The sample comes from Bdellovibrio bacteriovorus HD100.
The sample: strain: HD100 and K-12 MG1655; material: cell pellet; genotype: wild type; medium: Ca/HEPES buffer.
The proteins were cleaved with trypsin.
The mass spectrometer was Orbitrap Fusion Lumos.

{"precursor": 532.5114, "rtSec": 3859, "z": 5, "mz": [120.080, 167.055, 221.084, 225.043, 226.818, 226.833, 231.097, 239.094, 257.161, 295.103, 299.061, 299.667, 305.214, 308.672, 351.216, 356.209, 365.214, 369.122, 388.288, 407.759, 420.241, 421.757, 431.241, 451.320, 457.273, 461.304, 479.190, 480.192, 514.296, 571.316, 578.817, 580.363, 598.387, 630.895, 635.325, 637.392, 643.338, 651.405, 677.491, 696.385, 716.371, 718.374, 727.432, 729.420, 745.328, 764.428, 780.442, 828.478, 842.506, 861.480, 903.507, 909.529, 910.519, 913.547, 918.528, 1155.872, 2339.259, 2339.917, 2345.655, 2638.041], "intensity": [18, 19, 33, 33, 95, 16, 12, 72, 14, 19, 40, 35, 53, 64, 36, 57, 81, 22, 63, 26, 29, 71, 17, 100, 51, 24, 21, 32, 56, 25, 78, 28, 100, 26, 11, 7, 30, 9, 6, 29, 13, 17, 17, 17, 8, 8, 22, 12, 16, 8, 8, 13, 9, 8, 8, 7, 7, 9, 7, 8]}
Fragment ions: 120.080 (F immonium); 231.097 (internal TE); 299.667 (b3-H2O++); 305.214 (tag ion); 308.672 (b3++); 356.209 (b4-H2O++); 365.214 (b4++); 421.757 (b5++); 451.320 (y1+); 457.273 (b6++); 514.296 (b7++); 578.817 (b8++); 598.387 (y2+); 630.895 (y5++); 643.338 (b9++); 727.432 (y3+); 729.420 (b4+); 828.478 (y4+); 842.506 (b5+); 913.547 (b6+)
Top hit: (tmtpro)-SHSLIANEELK(tmtpro)TEFK(tmtpro) [99%]
Modified residues: a TMTpro tag on the N-terminus, a TMTpro tag on K11 and a TMTpro tag on K15; Elemental formula: C101[13C]21H199N23[15N]6O35; Error: -0.1 ppm; Matched intensity: 51%; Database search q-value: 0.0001; Organism: Bdellovibrio bacteriovorus; Observed mass: 2657.521 Da; Residues whose order the peaks leave open: S1-S3